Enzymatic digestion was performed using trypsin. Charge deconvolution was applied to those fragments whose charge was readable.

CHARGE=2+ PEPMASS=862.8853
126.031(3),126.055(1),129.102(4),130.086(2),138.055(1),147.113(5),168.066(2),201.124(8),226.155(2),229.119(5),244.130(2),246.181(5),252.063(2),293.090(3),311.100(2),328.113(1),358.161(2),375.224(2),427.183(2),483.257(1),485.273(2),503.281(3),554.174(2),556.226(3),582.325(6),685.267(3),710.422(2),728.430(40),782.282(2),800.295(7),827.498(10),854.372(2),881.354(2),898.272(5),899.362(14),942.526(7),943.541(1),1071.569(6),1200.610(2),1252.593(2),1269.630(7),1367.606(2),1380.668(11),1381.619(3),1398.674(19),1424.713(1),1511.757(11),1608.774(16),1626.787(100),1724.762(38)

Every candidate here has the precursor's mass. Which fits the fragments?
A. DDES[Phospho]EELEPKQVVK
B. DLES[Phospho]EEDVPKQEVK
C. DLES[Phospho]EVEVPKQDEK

Option B: DLES[Phospho]EEDVPKQEVK. Number of matched b and y ions: 4 for A, 13 for B and 6 for C.

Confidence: 0.99
Peak assignments:
| m/z | ion |
|---|---|
| 147.113 | y1 |
| 246.181 | y2 |
| 375.224 | y3 |
| 503.281 | y4 |
| 728.430 | y6 |
| 827.498 | y7 |
| 942.526 | y8 |
| 1071.569 | y9 |
| 1200.610 | y10 |
| 1367.606 | y11 |
| 229.119 | b2 |
| 358.161 | b3 |
| 898.272 | b7 |
| 129.102 | y1-H2O |
| 130.086 | y1-NH3 |
| 485.273 | y4-H2O |
| 710.422 | y6-H2O |
| 1269.630 | y11-H3PO4 |
| 1398.674 | y12-H3PO4 |
| 1511.757 | y13-H3PO4 |
| 427.183 | b4-H3PO4 |
| 556.226 | b5-H3PO4 |
| 685.267 | b6-H3PO4 |
| 800.295 | b7-H3PO4 |
| 899.362 | b8-H3PO4 |
| 1381.619 | b12-H3PO4 |
| 201.124 | a2 |
| 854.372 | prec-NH3 2+ |
| 1724.762 | prec |
| 226.155 | int PK |
| 483.257 | int PKQE |
| 582.325 | int PKQEV |